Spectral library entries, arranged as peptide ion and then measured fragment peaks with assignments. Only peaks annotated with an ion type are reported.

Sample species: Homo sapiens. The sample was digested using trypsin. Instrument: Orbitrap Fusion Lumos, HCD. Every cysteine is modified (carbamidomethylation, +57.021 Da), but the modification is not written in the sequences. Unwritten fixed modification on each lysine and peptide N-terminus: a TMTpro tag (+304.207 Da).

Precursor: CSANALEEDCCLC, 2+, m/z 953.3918
* 179.0483 ... 41 <y1>
* 274.1215 ... 10 <y2-H2O>
* 292.1321 ... 35 <y2>
* 356.1086 ... 19 <internal EED-H2O>
* 372.1753 ... 4 <internal LEE>
* 374.1198 ... 6 <internal EED>
* 387.0969 ... 10 <internal EDC-H2O>
* 405.1071 ... 4 <internal EDC>
* 434.1510 ... 5 <y3-H2O>
* 436.0955 ... 9 <internal DCC>
* 437.2505 ... 6 <a1>
* 452.1631 ... 13 <y3>
* 465.2451 ... 22 <b1>
* 487.2027 ... 6 <internal LEED>
* 552.2773 ... 11 <b2>
* 623.3138 ... 25 <b3>
* 737.3571 ... 45 <b4>
* 780.3977 ... 9 <a5>
* 808.3942 ... 100 <b5>
* 893.4831 ... 10 <a6>
* 921.4778 ... 85 <b6>
* 1022.5257 ... 6 <a7>
* 1050.5195 ... 68 <b7>
* 1151.5627 ... 4 <a8>
* 1179.5614 ... 23 <b8>
* 1294.5890 ... 29 <b9>
* 1454.6233 ... 7 <b10>
* 1614.6444 ... 5 <b11>
Est. probability: 99%

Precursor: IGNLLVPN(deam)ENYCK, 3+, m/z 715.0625
* 136.0755 ... 6 <imm(Y)>
* 213.0865 ... 6 <internal PN(deam)>
* 305.2138 ... 11 <cleaved tag>
* 342.1289 ... 14 <internal PN(deam)E>
* 390.3028 ... 4 <a1>
* 418.2986 ... 15 <b1>
* 451.3198 ... 50 <y1>
* 456.1723 ... 9 <internal PN(deam)EN>
* 475.3201 ... 6 <b2>
* 589.3629 ... 67 <b3>
* 611.3505 ... 61 <y2>
* 615.2930 ... 96 <y7++>
* 619.2354 ... 6 <internal PN(deam)ENY>
* 674.4516 ... 14 <a4>
* 702.4468 ... 100 <b4>
* 774.4138 ... 17 <y3>
* 787.5358 ... 9 <a5>
* 815.5310 ... 90 <b5>
* 886.6034 ... 5 <a6>
* 888.4559 ... 18 <y4>
* 914.5989 ... 44 <b6>
* 1017.4996 ... 14 <y5>
* 1132.5259 ... 13 <y6>
* 1211.5691 ... 6 <y7-H2O>
* 1229.5782 ... 50 <y7>
Est. probability: 99%